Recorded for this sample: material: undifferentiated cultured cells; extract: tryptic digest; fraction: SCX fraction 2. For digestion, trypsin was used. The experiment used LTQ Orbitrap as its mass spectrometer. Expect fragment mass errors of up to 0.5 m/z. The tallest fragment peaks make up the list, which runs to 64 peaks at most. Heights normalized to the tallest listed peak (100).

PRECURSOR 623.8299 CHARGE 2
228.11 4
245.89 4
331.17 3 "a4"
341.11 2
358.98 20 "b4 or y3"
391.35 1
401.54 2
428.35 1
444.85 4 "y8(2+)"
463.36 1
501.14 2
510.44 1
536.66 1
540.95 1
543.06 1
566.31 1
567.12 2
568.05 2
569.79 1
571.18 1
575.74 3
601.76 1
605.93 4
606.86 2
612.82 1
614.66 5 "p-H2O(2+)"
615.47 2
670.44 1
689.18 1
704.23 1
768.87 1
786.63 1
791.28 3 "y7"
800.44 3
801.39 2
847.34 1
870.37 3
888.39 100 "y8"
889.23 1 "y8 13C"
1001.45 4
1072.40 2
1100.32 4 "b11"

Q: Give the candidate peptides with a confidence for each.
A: SSALPSETDLVK, probability 99%